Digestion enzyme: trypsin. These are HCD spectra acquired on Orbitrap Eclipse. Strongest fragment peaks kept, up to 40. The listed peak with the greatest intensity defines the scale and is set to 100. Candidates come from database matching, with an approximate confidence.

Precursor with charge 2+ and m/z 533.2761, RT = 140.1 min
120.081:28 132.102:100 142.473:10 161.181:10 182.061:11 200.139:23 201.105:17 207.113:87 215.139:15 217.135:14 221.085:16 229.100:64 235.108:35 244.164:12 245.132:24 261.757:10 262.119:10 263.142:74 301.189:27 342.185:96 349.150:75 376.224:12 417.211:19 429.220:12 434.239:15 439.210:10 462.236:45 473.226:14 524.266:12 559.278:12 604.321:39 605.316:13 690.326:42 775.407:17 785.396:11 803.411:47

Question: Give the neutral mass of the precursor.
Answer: Multiplying (m/z − 1.00728) by 2 gives a neutral mass of 1064.538 Da.

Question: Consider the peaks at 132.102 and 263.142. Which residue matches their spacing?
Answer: Observed difference: 131.040. Matching residue: methionine (M). Residue mass: 131.040.

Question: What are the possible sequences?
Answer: SFNLPMLML [firm]

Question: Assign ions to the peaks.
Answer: 132.102: y1, 263.142: y2, 376.224: y3, 604.321: y5, 235.108: b2, 349.150: b3, 462.236: b4, 690.326: b6, 803.411: b7, 245.132: y2-H2O, 785.396: b7-H2O, 207.113: a2, 434.239: a4, 524.266: p-H2O^2+, 201.105: int PM-CO, 229.100: int PM, 262.119: int FN, 342.185: int LPM, 473.226: int PMLM, 120.081: Imm-F

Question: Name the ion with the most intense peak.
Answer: That's y1 at m/z 132.102, in other words the last residue (L), charge 1+.

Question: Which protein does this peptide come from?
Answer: Histone deacetylase (H671_3g11260, A0A061I5X4), residues 290 to 298; number of other genes with the same peptide: 5.

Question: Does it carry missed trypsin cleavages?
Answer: The peptide contains none.